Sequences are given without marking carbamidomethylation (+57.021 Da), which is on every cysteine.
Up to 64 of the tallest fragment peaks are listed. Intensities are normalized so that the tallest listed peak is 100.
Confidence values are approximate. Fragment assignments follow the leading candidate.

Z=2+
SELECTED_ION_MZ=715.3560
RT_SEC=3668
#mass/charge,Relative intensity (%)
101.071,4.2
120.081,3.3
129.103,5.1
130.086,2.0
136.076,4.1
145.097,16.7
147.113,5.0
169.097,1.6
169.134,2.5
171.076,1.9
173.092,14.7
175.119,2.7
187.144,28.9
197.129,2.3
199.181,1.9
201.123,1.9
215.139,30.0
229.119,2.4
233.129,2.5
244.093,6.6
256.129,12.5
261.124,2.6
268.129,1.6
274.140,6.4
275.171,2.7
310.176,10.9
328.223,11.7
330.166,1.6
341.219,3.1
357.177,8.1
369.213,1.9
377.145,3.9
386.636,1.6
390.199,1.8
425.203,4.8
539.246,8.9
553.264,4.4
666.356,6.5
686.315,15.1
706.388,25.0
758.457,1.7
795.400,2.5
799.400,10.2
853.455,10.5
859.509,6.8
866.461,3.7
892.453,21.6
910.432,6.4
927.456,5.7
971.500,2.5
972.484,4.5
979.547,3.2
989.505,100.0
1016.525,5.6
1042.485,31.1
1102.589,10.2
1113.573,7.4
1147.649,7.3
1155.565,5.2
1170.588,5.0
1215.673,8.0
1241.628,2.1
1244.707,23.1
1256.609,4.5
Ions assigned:
* 120.081 = immonium F
* 136.076 = immonium Y
* 171.076 = b2-H2O
* 175.119 = y1
* 706.388 = y6
* 853.455 = y7
* 1016.525 = y8
* 1113.573 = y9
* 1170.588 = y10
* 1241.628 = y11
Likeliest peptide: TSAGPYFPLSSFR
Confidence in the match: 90%
Calculated monoisotopic mass: 1428.7038 Da
Mass error: -4.4 ppm
Bonds covered: 7 of 12
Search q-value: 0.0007
From protein: Signal peptidase I (lepB, A0A0B7GS14)
Residues: 184-196
Measured neutral mass: 1428.697 Da
Order not shown by the fragments: T1-S2, P8-F12
Likely also present: TATIDQLFNDYK, charge 2, m/z 714.85; its peaks: y1 147.113, b2 173.092, b3 274.140, y2 310.176, y3 425.203, y4 539.246, y5 686.315, y6 799.400, y7 927.456, y8 1042.485, y9 1155.565, y10 1256.609

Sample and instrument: Sample details: organism: Treponema phagedenis; material: cell pellet. The digest was prepared with trypsin. MS/MS acquired on Q Exactive.